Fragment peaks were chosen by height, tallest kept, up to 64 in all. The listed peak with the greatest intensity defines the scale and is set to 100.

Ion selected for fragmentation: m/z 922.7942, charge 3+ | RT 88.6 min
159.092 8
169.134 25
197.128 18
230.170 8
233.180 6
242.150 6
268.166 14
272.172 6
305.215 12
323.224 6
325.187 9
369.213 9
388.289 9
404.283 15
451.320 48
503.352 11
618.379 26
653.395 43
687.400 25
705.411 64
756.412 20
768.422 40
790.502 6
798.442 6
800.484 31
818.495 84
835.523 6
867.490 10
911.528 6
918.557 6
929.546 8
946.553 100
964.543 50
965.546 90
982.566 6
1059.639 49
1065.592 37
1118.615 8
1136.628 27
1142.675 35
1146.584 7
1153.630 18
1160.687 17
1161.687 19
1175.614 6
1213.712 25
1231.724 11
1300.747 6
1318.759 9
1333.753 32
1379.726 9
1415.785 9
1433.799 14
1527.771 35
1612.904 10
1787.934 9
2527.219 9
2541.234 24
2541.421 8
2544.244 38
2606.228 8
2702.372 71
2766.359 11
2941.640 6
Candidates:
- (tmtpro)-ELM(ox)LWMDGINLQMDAQERPR (confidence 35%)
- (tmtpro)-ELMLWM(ox)DGINLQMDAQERPR (confidence 20%)
- something unlisted (confidence 45%)
Observed mass: 2765.361 Da
Peak labels, taking the likeliest candidate:
272.17  y_2+
756.41  y_6+
1527.77  y_13+
929.55  b_5-CH4SO+
1175.61  b_7-CH4SO+
2766.36  p+
159.09  W immonium
305.22  whole tag

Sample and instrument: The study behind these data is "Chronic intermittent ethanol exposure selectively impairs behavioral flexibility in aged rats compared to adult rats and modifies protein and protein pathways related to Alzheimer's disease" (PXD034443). The sample material stems from Rattus norvegicus. The protein sample was treated with trypsin for digestion. Which instrument? Q Exactive HF.